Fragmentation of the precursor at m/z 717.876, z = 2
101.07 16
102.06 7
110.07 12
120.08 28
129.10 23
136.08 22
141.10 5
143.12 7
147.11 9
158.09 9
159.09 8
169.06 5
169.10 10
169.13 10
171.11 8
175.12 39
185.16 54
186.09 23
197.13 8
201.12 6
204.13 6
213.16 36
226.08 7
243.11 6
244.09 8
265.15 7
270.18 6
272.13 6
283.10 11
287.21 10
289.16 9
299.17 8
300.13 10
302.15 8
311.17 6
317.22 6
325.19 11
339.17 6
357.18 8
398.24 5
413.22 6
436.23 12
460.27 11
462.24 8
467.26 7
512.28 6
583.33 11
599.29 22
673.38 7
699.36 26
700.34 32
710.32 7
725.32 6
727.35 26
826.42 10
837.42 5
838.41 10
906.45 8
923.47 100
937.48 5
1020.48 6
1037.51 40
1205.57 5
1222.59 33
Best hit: VLGQNPVQYFNR [0.99]
Molecular formula: C65H99N19O18
Theoretical neutral mass: 1433.7415 Da
Bonds covered: 10 of 11
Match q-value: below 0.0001
Species: Phaeodactylum tricornutum
Residues whose order the peaks leave open: V1-L2
Peak identities: 175.12 (y(1)); 289.16 (y(2)); 436.23 (y(3)); 599.29 (y(4)); 727.35 (y(5)); 826.42 (y(6)); 923.47 (y(7)); 462.24 (y(7)²⁺); 1037.51 (y(8)); 1222.59 (y(10)); 213.16 (b(2)); 270.18 (b(3)); 398.24 (b(4)); 512.28 (b(5)); 158.09 (y(1)-NH3); 272.13 (y(2)-NH3); 710.32 (y(5)-NH3); 906.45 (y(7)-NH3); 1020.48 (y(8)-NH3); 1205.57 (y(10)-NH3); 185.16 (a(2)); 143.12 (int. LG-CO); 169.13 (int. PV-CO); 171.11 (int. LG); 186.09 (int. GQ); 197.13 (int. PV); 243.11 (int. QN); 299.17 (int. LGQ); 300.13 (int. GQN); 311.17 (int. NPV); 325.19 (int. PVQ); 413.22 (int. LGQN); 101.07 (immonium Q); 120.08 (immonium F); 136.08 (immonium Y)

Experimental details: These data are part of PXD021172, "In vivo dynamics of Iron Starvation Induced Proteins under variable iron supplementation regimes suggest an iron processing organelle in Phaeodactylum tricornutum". Origin (species): Phaeodactylum tricornutum. Recorded for this sample: material: cells. Peptides were produced with trypsin as the protease. The spectra were recorded on Q Exactive Plus.